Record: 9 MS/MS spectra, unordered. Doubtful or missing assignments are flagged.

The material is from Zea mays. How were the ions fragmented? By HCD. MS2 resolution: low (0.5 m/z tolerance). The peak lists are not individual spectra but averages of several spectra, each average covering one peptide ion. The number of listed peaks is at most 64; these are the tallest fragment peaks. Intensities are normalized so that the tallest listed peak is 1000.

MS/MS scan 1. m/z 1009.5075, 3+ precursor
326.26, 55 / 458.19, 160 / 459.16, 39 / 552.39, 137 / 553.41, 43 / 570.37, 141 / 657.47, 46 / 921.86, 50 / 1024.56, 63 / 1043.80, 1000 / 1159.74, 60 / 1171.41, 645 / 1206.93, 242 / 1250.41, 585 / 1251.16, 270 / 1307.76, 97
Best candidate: ASGGAAISAGPTPPSATASSVEWHQRPPNPK
ID confidence: uncertain
Alternative assignments: none
Labelled peaks: {"y5": 552.39, "y9": 1159.74, "y19^2": 1043.80, "y22^2": 1171.41, "y23^2": 1206.93, "y24^2": 1250.41, "b5-18": 326.26, "y5 13C": 553.41}

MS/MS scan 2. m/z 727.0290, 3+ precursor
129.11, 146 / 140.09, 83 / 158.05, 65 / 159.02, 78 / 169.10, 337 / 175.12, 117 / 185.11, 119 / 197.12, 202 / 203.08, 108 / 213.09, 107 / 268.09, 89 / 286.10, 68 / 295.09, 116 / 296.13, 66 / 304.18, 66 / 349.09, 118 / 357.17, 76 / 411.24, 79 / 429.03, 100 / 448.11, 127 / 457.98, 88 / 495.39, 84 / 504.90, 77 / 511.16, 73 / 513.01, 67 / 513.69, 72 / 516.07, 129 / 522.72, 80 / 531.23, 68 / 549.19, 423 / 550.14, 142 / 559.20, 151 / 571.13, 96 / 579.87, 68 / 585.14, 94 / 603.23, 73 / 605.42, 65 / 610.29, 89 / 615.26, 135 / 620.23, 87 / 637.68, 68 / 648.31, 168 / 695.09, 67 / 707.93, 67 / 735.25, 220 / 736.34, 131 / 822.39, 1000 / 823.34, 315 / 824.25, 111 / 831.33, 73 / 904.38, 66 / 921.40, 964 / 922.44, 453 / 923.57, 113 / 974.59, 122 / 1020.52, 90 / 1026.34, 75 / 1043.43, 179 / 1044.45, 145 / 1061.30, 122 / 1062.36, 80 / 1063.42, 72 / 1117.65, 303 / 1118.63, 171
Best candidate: ETTDSSKPSQ(+0.98)PVVSSVTVSSR
ID confidence: secure
Alternative assignments: none
Elemental formula: C89H151N25O38 | Backbone bonds with an ion: 9 of 20
Labelled peaks: {"y3": 349.09, "y4": 448.11, "y5": 549.19, "y6": 648.31, "y7": 735.25, "y8": 822.39, "y9": 921.40, "y10": 1020.52, "y10^2": 511.16, "y11": 1117.65, "y11^2": 559.20, "y1-17": 158.05, "y5-18": 531.23, "y9-17": 904.38, "b2-18": 213.09, "b4-18": 429.03, "b5-18": 516.07, "b6-18": 603.23, "b10-18^2": 522.72, "b11-18^2": 571.13, "a2": 203.08, "a3": 304.18, "y1 or y3^2": 175.12, "y12-17^2 or y12-18^2": 615.26, "y5 13C": 550.14, "y7 13C": 736.34, "y9 13C": 922.44, "y11 13C": 1118.63}

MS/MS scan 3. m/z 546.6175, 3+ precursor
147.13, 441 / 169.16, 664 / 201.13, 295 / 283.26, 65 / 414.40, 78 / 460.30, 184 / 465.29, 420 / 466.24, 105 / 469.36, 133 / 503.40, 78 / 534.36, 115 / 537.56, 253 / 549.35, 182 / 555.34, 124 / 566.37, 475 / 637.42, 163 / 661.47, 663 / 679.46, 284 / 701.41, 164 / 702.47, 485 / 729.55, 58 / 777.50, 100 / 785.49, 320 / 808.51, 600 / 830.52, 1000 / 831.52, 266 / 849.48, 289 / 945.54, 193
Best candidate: DHIVTLEPVTGEAEK
ID confidence: probable
Alternative assignments: none
Elemental formula: C71H116N18O26 | Backbone bonds with an ion: 5 of 14
Labelled peaks: {"y1": 147.13, "y8": 830.52, "b4": 465.29, "b5": 566.37, "b6": 679.46, "b7": 808.51, "b5-17": 549.35, "b6-18": 661.47, "b4 13C": 466.24, "y8 13C": 831.52}

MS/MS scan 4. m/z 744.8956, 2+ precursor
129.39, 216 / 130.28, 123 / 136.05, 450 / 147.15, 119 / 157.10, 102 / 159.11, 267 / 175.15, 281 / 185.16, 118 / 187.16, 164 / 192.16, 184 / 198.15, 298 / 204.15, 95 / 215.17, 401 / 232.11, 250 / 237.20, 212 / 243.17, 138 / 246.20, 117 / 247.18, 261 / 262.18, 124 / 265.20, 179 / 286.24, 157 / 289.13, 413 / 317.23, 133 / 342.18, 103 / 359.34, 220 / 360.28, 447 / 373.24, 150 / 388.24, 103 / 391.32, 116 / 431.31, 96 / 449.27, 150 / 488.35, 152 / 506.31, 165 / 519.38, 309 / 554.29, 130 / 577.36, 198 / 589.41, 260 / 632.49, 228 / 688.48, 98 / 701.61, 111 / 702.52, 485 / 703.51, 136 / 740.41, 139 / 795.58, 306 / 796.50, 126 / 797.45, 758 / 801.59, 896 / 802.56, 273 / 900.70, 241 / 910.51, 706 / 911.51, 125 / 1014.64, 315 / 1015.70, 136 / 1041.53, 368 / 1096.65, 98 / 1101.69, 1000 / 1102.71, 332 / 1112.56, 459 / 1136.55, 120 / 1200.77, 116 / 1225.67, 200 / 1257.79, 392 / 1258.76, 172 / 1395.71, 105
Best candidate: AC(+57.02)GVSNVVLTEALR
ID confidence: secure
Alternative assignments: none
Elemental formula: C62H109N19O21S | Backbone bonds with an ion: 10 of 13
Labelled peaks: {"y1": 175.15, "y3": 359.34, "y4": 488.35, "y6": 702.52, "y7": 801.59, "y8": 900.70, "y9": 1014.64, "y10": 1101.69, "y11": 1200.77, "y12": 1257.79, "b2": 232.11, "b3": 289.13, "b4": 388.24, "b7": 688.48, "y1-18": 157.10, "b11-18": 1112.56, "a2": 204.15, "a4": 360.28, "y5 or b6": 589.41, "y6 13C": 703.51, "y7 13C": 802.56, "y9 13C": 1015.70, "y10 13C": 1102.71, "y12 13C": 1258.76}

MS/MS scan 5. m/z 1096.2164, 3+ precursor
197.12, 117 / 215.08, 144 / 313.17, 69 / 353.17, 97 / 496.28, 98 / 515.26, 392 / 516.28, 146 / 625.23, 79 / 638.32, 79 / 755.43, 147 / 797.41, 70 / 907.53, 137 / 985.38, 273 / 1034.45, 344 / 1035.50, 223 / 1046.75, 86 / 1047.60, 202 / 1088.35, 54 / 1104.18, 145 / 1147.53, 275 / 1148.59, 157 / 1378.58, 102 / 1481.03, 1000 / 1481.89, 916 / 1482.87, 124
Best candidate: AAALPAAAALEMLHAASLVHDDLPC(+57.02)FDAAPTR
ID confidence: uncertain
Alternative assignments: none
Labelled peaks: {"y5": 515.26, "y9": 1034.45, "y10": 1147.53, "y16^2": 907.53, "y19^2": 1046.75, "y28^2": 1481.03, "y5 13C": 516.28, "y9 13C": 1035.50, "y10 13C": 1148.59}

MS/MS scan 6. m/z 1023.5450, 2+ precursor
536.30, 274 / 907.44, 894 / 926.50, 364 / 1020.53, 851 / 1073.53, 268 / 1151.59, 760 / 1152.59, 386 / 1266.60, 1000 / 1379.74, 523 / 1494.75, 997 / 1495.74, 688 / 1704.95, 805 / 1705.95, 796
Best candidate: ELVPIDLDMLQFVGESLK
ID confidence: probable
Alternative assignments: none
Elemental formula: C93H152N20O29S | Backbone bonds with an ion: 7 of 17
Labelled peaks: {"y8": 907.44, "y9": 1020.53, "y10": 1151.59, "y11": 1266.60, "y12": 1379.74, "y13": 1494.75, "y15": 1704.95, "y10 13C": 1152.59, "y13 13C": 1495.74, "y15 13C": 1705.95}

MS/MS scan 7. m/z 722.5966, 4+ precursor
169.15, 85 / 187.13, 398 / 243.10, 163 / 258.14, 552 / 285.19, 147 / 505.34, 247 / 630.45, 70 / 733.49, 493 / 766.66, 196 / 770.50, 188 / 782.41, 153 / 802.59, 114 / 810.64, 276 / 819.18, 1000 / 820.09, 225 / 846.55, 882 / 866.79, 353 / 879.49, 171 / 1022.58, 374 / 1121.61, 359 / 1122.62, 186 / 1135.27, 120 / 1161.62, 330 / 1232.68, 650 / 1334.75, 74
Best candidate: ADAVDFYNLELSNTNVVDHTTHHFK
ID confidence: probable
Alternative assignments: none
Elemental formula: C128H187N35O42 | Backbone bonds with an ion: 10 of 24
Labelled peaks: {"y6": 770.50, "y8": 1022.58, "y9": 1121.61, "y11": 1334.75, "y14^2": 819.18, "y19^2": 1135.27, "b2": 187.13, "b3": 258.14, "b7": 782.41, "b9^2": 505.34, "y13-18^2": 766.66, "b2-18": 169.15, "b8-17": 879.49, "y9 13C": 1122.62}

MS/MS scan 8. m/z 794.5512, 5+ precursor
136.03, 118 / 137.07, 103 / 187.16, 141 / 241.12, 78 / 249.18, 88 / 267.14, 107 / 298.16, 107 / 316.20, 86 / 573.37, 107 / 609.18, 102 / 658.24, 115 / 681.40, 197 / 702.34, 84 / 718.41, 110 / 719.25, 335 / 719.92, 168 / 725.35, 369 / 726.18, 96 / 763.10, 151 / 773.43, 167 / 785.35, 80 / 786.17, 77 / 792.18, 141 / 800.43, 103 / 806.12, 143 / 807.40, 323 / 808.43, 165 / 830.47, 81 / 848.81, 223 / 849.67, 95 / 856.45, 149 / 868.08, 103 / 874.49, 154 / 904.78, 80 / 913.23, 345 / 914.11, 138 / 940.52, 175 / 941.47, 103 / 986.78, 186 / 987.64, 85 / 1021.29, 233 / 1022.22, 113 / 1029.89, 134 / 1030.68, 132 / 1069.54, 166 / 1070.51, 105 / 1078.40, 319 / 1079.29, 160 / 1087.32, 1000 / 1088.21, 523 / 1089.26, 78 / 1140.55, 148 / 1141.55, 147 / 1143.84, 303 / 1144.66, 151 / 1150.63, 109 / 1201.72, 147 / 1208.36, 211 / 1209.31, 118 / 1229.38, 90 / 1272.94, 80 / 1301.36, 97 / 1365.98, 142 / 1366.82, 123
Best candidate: DFYHEDHRPTHFLEFSNIEEGEVAEGDREDTFT
ID confidence: secure
Alternative assignments: none
Elemental formula: C174H242N46O62 | Backbone bonds with an ion: 15 of 32
Labelled peaks: {"y2": 267.14, "y8": 940.52, "y9": 1069.54, "y10": 1140.55, "b6": 807.40, "b11^2": 718.41, "b12^2": 792.18, "b14^2": 913.23, "b15^2": 986.78, "b17^2": 1087.32, "b17^3": 725.35, "b18^2": 1143.84, "b18^3": 763.10, "b19^2": 1208.36, "b19^3": 806.12, "b20^2": 1272.94, "b21^2": 1301.36, "b21^3": 868.08, "b22^2": 1365.98, "y2-18": 249.18, "b13^2 or b20^3": 848.81, "b26^3 or b16^2": 1029.89, "imm Y": 136.03, "b6 13C": 808.43, "y8 13C": 941.47, "y9 13C": 1070.51}

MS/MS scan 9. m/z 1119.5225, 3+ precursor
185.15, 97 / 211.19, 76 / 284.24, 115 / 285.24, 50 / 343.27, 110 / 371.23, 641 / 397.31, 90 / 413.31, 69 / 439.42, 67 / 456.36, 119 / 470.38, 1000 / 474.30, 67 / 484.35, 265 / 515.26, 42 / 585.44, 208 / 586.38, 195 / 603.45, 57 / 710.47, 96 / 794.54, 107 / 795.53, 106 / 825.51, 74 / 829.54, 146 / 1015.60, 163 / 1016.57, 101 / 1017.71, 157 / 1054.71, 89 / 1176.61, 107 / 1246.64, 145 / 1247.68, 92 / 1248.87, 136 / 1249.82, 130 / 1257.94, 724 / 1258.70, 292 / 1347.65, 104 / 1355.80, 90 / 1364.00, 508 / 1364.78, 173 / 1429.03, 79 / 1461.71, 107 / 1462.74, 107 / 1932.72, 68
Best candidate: DLAALFPDPYLHAGADEVNTAC(+57.02)WEDDPVVR
ID confidence: probable
Alternative assignments: none
Elemental formula: C149H218N38O49S | Backbone bonds with an ion: 12 of 29
Labelled peaks: {"y4": 470.38, "y5": 585.44, "y7": 829.54, "y8": 1015.60, "y10": 1246.64, "y11": 1347.65, "y12": 1461.71, "y17": 1932.72, "y22^2": 1257.94, "y24^2": 1364.00, "b4": 371.23, "b5": 484.35, "y22-18^2": 1248.87, "b2-18": 211.19, "b7-18": 710.47, "a4": 343.27, "a5": 456.36, "a6": 603.45, "y8 13C": 1016.57, "y10 13C": 1247.68, "y12 13C": 1462.74}